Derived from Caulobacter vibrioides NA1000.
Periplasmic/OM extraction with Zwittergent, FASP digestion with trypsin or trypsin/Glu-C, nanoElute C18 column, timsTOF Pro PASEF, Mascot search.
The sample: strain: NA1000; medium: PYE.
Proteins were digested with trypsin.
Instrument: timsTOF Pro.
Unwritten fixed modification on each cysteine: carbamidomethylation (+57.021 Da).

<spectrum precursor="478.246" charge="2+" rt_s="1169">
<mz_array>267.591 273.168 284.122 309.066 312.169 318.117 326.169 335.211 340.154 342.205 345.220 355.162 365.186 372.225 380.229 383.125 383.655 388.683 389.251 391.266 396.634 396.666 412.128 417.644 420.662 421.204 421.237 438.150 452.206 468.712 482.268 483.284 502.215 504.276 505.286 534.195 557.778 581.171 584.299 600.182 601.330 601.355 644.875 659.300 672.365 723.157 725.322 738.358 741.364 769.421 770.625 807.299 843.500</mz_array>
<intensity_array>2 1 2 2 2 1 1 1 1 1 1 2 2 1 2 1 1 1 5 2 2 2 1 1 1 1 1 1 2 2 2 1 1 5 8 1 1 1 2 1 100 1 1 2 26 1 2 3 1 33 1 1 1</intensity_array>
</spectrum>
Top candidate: DAPAPDLTR (prob. 99%)
Formula: C40H66N12O15
Calculated mass: 954.4771 Da
Intensity explained: 74%
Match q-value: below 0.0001
Protein: CTP synthase (pyrG, B8GW64)
Protein positions: 273-281
Stretches of unproven order: D1-A2, L7-R9
Fragment annotation: 389.251 = y3, 504.276 = y4, 601.330 = y5, 672.365 = y6, 769.421 = y7, 284.122 = b3, 355.162 = b4, 452.206 = b5, 372.225 = y3-NH3, 584.299 = y5-NH3, 326.169 = internal PDL